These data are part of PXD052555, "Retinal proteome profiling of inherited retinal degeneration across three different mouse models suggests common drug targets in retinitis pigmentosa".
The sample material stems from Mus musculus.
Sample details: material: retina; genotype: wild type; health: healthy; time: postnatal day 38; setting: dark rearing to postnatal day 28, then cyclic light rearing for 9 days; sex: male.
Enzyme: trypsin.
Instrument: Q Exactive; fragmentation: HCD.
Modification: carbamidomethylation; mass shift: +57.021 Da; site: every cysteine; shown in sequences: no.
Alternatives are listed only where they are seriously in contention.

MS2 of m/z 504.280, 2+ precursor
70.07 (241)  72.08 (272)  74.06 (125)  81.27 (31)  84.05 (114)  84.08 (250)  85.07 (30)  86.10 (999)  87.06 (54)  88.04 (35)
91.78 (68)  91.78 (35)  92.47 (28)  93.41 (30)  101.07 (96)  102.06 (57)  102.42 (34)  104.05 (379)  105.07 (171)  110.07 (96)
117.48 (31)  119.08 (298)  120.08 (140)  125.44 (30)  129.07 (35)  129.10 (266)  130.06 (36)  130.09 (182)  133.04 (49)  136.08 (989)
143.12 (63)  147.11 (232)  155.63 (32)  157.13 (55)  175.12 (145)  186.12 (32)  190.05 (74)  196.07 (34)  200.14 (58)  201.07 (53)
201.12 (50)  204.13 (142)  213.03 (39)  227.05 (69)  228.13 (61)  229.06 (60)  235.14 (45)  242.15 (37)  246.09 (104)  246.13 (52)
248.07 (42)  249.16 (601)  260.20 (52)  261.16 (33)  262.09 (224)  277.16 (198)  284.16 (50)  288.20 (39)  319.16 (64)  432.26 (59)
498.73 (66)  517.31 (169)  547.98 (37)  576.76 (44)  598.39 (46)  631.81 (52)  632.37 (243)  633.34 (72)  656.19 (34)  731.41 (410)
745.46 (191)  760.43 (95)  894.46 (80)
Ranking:
#1 LYVDQTLR | 0.95
Matched intensity: 45%
Protein: BBSome complex member BBS1 (Bbs1, Q3V3N7)
Order not shown by the fragments: V3-D4, Q5-T6
Identified fragments: 72.08 immonium V | 74.06 immonium T | 84.05 immonium Q-NH3 | 86.10 immonium L/I | 88.04 immonium D | 101.07 immonium Q | 136.08 immonium Y | 175.12 y1 | 249.16 a2 | 277.16 b2 | 288.20 y2 | 517.31 y4 | 731.41 y6 | 894.46 y7